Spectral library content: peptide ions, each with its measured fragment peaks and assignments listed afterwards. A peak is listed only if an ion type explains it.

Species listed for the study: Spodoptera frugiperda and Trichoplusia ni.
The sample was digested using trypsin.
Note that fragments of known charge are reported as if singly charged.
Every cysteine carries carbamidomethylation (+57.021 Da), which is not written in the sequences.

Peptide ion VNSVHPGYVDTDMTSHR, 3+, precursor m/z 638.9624
110.072	726	H immonium
127.087	69	internal PG-CO
136.076	999	Y immonium
155.082	173	internal PG
158.092	75	y1-NH3
175.119	415	y1
197.091	95	b2-NH3
214.118	174	b2
217.082	92	internal DT
235.120	153	internal HP
237.135	65	internal VH
283.140	142	b3-H2O
301.150	133	b3
306.155	116	internal SVH-H2O
312.178	85	y2
318.145	134	internal PGY
324.166	147	internal SVH
399.210	237	y3
438.211	165	internal NSVH
500.258	411	y4
509.283	82	a5
532.241	96	internal PGYVD
537.279	125	b5
585.278	297	b11^2
617.300	332	b6-NH3
631.298	499	y5
746.324	279	y6
826.419	86	a8
847.372	298	y7
854.411	155	b8
962.397	268	y8
1061.464	80	y9
1281.553	81	y11
1360.592	70	y12-H2O
1378.606	465	y12
1497.649	166	y13-H2O
Confidence: 99%